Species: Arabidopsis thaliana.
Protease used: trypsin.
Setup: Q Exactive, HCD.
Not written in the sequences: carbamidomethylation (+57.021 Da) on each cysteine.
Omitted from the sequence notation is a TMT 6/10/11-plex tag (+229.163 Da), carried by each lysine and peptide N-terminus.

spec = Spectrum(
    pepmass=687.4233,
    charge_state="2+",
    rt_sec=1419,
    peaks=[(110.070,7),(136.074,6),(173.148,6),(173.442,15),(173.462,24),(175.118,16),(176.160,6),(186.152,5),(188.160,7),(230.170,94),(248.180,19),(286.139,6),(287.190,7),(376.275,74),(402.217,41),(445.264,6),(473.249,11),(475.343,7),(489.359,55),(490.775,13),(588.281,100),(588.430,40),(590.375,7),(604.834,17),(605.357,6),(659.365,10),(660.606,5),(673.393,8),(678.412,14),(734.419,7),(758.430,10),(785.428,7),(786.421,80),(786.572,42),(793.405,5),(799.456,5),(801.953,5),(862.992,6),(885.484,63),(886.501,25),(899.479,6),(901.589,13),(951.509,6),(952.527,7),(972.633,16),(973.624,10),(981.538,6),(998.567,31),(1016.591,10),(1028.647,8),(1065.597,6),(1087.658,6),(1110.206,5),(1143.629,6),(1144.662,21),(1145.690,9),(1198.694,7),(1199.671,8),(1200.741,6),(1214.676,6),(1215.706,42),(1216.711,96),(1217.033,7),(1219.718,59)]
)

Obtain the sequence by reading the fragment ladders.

Precursor record: m/z 687.4233 | charge 2+ | neutral mass 1372.832 Da.

Reading from the C-terminal end, the y series starts at water plus a proton (19.018):
y1 376.275: +357.257 = K(+229.16)
y2 489.359: +113.084 = L/I
y3 588.430: +99.071 = V
y5 786.572: +198.142 = a mass that would fit V + V
y6 901.589: +115.017 = D
y7 972.633: +71.044 = A
y8 1087.658: +115.025 = D
Difference between MH+ and the last y ion: 286.18 = G with the terminal +229.16

b fragments, read from the N-terminus, starting with one proton (1.007):
b1 287.190: +286.183 = G with the terminal +229.16
b2 402.217: +115.027 = D
b3 473.249: +71.032 = A
b4 588.281: +115.032 = D
b6 786.421: +198.140 = a mass that would fit V + V
b7 885.484: +99.063 = V
b8 998.567: +113.083 = L/I
From the final b ion to the full peptide (MH+, water subtracted): 357.26 = K(+229.16)

Partial sequence: GDAD{198.140}VLK. Each L may be isoleucine.

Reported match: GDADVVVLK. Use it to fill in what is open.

198.140 = VV (calculated 198.137)
Whole peptide: calculated 1372.833 Da, measured 1372.832.

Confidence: very strong
Interpreted peaks:
mz,ion
588.281,b4
230.170,tag ion
786.421,b6
376.275,y1
885.484,b7
489.359,y2
786.572,y5
402.217,b2
588.430,y3
998.567,b8
972.633,y7
678.412,parent-H2O(2+)
901.589,y6
473.249,b3
287.190,b1
1087.658,y8
445.264,a3
286.139,internal-ADV